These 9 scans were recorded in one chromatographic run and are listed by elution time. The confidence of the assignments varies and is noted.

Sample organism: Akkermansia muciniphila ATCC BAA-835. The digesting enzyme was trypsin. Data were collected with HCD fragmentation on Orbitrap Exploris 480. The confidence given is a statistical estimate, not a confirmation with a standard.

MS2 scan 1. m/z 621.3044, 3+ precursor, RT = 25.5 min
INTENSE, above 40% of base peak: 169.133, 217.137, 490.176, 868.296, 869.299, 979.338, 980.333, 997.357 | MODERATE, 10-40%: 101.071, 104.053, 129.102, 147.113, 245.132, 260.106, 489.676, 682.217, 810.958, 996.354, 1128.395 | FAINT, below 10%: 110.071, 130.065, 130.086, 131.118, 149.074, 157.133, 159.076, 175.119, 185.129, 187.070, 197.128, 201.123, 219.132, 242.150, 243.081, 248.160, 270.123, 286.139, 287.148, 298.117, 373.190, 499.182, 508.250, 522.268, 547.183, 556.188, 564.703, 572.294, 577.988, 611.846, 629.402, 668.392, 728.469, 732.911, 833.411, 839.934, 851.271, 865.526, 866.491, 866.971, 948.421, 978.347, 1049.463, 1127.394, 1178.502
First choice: DAVVSIVETDSSSPHYR (90%)
Interpreted peaks:
ion	m/z
b3	286.139
y9	1049.463
b2	187.070
y10	1178.502
y1	175.119
immonium H	110.071
y4	572.294
y8	948.421
a2	159.076

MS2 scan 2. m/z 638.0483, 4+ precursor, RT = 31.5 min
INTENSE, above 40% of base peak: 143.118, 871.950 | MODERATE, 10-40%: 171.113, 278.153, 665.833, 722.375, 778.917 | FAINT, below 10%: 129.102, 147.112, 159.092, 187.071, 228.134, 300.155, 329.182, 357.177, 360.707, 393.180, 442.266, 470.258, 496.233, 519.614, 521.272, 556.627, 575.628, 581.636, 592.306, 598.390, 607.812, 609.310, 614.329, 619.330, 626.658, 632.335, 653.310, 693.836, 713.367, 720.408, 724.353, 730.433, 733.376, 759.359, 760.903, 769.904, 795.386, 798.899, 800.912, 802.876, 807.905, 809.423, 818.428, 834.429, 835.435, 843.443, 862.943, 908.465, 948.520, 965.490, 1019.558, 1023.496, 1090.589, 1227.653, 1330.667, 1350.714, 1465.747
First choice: EKKDEEWSMGDMWHTLTNRR (60%)
Interpreted peaks:
ion	m/z
y11++	693.836
y13++	802.876
b6	759.359
y9++	607.812
immonium W	159.092
Further peaks fit a co-eluting peptide: GIGEILCHAAIDKAKDMK/3 at m/z 638.34, with y1 147.112, b2 171.113, b3 228.134, y2 278.153, b4 357.177, y3 393.180, b5 470.258, y4 521.272, y6 720.408, y7 835.435, y8 948.520, b10 965.490, y9 1019.558, y10 1090.589, y11 1227.653, y12 1330.667

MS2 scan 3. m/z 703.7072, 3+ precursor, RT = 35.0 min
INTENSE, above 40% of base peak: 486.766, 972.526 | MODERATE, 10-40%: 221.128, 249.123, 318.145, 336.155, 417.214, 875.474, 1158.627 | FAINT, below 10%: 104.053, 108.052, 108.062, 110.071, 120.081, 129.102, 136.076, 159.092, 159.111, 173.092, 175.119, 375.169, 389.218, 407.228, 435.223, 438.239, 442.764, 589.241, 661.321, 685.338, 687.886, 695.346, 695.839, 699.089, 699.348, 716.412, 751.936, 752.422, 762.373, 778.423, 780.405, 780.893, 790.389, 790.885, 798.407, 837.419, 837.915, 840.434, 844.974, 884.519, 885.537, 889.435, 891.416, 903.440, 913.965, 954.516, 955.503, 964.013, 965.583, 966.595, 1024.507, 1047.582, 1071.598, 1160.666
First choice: EAGYWAGLTLYPTSKLNPK (90%)
Interpreted peaks:
ion	m/z
y8	884.519
immonium Y	136.076
y1-H2O	129.102
immonium W	159.092
y9	1047.582
y13++	716.412
y14++	751.936
y8++	442.764
a2	173.092
b5-H2O	589.241
y10	1160.666
y15++	844.974
Further peaks fit a co-eluting peptide: TFSVPPGFQSALR/2 at m/z 703.87, with y1 175.119, b2 249.123, b3 336.155, b4 435.223, y7 778.423, y8 875.474, y9 972.526, y10 1071.598, y11 1158.627

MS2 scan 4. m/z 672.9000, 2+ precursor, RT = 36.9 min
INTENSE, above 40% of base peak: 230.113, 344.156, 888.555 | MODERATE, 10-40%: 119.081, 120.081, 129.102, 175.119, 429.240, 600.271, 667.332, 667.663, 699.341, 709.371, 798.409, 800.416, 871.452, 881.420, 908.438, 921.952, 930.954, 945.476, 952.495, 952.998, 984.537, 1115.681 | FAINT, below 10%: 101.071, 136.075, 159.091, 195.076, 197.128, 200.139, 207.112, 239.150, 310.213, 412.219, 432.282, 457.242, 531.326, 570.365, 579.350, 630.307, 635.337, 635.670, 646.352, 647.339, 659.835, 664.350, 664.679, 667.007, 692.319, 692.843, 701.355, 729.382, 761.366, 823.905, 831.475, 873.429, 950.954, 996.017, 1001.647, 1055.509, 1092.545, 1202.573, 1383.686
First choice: TQNIPVIFLTAK (90%)
Interpreted peaks:
ion	m/z
y8	888.555
b2	230.113
b3	344.156
immonium F	120.081
y10	1115.681
y1-H2O	129.102
y5	579.350
b4	457.242
y9	1001.647
immonium Q	101.071
int. PVIFL	570.365
int. IPV	310.213
y2-H2O	200.139
y4	432.282
Further peaks fit a co-eluting peptide: KDVTADVAALLAAQSPSVQKEFEQGKDVGSIR/5 at m/z 672.36, with y1 175.119, y5 531.326, b6 630.307, y6 646.352, b7 729.382, b8 800.416, b9 871.452, b10 984.537

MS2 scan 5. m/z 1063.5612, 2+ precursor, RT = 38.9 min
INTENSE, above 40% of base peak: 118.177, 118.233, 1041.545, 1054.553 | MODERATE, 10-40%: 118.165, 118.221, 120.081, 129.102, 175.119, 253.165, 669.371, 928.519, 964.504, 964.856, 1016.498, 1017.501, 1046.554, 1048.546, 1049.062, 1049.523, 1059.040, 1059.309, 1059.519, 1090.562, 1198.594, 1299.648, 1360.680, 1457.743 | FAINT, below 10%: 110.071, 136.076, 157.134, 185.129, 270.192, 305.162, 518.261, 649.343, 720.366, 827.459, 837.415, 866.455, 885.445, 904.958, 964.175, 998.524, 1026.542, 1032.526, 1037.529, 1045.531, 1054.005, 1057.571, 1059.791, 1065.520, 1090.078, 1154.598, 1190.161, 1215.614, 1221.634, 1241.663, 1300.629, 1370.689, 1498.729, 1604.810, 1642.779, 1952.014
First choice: LRITGSQATPCISEFSLFR (99%)
Interpreted peaks:
ion	m/z
precursor-H2O++	1054.553
y10	1198.594
y1	175.119
b9	928.519
y5	669.371
b2-NH3	253.165
b14	1457.743
y11	1299.648
immonium F	120.081
b14-H2O++	720.366
y12	1370.689
b12	1241.663
b18	1952.014
y2-NH3	305.162
y8	998.524
y13	1498.729
y7	885.445
b16-H2O++	837.415
b8	827.459
b2	270.192
b15	1604.810
y15	1642.779

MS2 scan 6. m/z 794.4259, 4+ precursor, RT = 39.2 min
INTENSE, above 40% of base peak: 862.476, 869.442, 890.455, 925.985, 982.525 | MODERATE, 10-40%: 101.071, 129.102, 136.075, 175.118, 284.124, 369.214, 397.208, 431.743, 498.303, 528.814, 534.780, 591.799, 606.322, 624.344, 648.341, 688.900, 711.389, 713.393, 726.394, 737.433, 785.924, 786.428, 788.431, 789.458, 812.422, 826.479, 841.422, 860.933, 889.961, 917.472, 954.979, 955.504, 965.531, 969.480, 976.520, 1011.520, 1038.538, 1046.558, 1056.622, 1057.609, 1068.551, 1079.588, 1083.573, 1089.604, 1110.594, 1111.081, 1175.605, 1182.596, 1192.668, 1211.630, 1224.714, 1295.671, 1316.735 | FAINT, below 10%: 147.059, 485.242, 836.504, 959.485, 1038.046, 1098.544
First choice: KQTIQNIEQQIINSDTEFTKIELERR (90%)
Interpreted peaks:
ion	m/z
y15++	925.985
y14++	869.442
y16++	982.525
y17++	1046.558
y13++	812.422
y11++	711.389
b6	713.393
b7	826.479
b10++	606.322
y15-NH3++	917.472
immonium Q	101.071
y1	175.118
y18++	1110.594
y14-NH3++	860.933
b10	1211.630
b9	1083.573
y17-NH3++	1038.046

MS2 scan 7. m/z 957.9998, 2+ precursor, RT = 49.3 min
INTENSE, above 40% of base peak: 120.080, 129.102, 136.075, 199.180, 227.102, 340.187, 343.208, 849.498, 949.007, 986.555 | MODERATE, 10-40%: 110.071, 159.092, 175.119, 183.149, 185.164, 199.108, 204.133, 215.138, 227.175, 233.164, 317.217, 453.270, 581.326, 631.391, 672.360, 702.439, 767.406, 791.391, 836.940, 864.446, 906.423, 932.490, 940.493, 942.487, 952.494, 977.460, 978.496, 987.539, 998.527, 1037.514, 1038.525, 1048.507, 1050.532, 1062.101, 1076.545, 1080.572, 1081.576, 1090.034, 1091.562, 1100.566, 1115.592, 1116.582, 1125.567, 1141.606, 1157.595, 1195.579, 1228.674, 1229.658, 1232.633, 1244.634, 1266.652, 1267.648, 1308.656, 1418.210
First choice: EITEDVLEHFAPVIFR (99%)
Interpreted peaks:
ion	m/z
y8	986.555
immonium F	120.080
y7	849.498
precursor-H2O++	949.007
y10	1228.674
y9	1115.592
b9-H2O	1048.507
b10-H2O	1195.579
immonium H	110.071
y1	175.119
y6	702.439
y5	631.391
y14++	836.940
a2	215.138

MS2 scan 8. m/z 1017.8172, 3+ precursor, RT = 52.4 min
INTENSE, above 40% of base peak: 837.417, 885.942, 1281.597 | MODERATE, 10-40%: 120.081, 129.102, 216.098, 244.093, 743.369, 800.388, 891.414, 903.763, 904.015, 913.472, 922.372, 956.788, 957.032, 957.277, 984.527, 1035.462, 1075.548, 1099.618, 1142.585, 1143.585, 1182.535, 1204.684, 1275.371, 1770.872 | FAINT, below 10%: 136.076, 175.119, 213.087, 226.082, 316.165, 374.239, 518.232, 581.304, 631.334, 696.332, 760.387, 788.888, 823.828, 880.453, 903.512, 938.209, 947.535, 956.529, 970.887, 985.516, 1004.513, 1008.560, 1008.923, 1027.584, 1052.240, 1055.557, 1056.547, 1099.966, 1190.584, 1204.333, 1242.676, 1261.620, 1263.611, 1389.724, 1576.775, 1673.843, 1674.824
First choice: KATDCNASMIFVPPPFAADAIMEAADAGVK (90%)
Interpreted peaks:
ion	m/z
y18++	885.942
b12	1281.597
y17++	837.417
immonium F	120.081
b10	1035.462
y1-H2O	129.102
b11	1182.535
b9	922.372
y11	1075.548
y8-NH3	743.369
y18	1770.872
y9	891.414
y10	1004.513
y16++	788.888
y4	374.239
y16	1576.775
y17	1673.843
b10++	518.232
y21-H2O++	1056.547
y8	760.387
int. PFA	316.165
y13	1261.620
y7	631.334
y12	1190.584
Further peaks fit a co-eluting peptide: NEPDPAFSLKPVAARLSELLGKDVKFVSAAIGPEAEAAR/4 at m/z 1016.80, with y1 175.119, b2 244.093, y8 800.388, y9 913.472, y11 1055.557, y12 1142.585

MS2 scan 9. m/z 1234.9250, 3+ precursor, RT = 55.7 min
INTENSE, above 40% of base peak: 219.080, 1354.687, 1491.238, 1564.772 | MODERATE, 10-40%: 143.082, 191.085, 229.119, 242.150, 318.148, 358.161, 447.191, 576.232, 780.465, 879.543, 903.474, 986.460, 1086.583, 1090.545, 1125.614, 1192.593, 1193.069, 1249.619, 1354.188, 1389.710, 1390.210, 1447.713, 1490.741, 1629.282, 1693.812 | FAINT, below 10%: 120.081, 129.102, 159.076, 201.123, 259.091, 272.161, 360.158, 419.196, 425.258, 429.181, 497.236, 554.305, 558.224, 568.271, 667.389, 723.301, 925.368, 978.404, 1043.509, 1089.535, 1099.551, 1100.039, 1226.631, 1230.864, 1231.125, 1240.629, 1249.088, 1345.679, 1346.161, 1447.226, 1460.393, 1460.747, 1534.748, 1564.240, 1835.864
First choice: SMVEEFSDAPILGELIHGQDYMDMDVLLERLH (99%)
Interpreted peaks:
ion	m/z
y23++ M+1	1354.687
y26++ M+1	1491.238
b2	219.080
y24++ M+1	1390.210
y23++	1354.188
a2	191.085
b3	318.148
b4	447.191
int. VEE	358.161
y7	879.543
y26++	1490.741
y9	1125.614
b5	576.232
y24++	1389.710
y20++	1192.593
y18-H2O++	1090.545
y6	780.465
y16++	986.460
y5	667.389
immonium F	120.081
y10	1240.629
y4	554.305
y3	425.258
b4-H2O	429.181
b5-H2O	558.224
y23-NH3++	1345.679
y27++	1564.240
y12	1534.748
int. MVE	360.158
b8	925.368
b9-H2O	978.404
y25++	1447.226
a4	419.196
y18++	1099.551
b6	723.301